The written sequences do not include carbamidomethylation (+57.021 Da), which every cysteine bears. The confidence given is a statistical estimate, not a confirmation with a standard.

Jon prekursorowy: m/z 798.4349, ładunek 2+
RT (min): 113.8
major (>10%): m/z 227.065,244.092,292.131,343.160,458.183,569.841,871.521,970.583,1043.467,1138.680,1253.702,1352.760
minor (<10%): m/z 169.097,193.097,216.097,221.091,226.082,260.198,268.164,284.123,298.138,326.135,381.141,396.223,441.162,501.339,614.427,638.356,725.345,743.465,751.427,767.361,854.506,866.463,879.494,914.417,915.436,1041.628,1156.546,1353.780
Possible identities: {"DQVDPAVQELLQLK": "99%"}
Modifications: none; Calculated monoisotopic mass: 1594.8566 Da; Share of listed intensity explained: 78%; Cleavages seen: 10 of 13; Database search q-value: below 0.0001; Order not fixed by the main ion series: D1-Q2, L11-Q12, L13-K14
Peak labels:
169.097,PA internal
216.097,a2
226.082,b2-H2O
227.065,b2-NH3
244.092,b2
260.198,y2
268.164,PAV internal
284.123,DPA internal
326.135,b3-NH3
343.160,b3
396.223,PAVQ internal
441.162,b4-NH3
458.183,b4
501.339,y4
569.841,y10²⁺
614.427,y5
725.345,b7
743.465,y6
871.521,y7
970.583,y8
1041.628,y9
1138.680,y10
1253.702,y11
Probable co-eluting peptide: GYAFIEFASFEDAK [z=2] - b2 221.091, b3 292.131, y7 767.361, y9 1043.467, y10 1156.546

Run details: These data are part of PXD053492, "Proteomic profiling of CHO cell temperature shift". The specimen is from Cricetulus griseus. Sample conditions: strain: CHO-K1 (monoclonal antibody producing); material: cells; medium: SFM-II; treatment: 37 °C (no shift). Cleavage enzyme: trypsin. Instrument: Orbitrap Eclipse (fragmentation by HCD).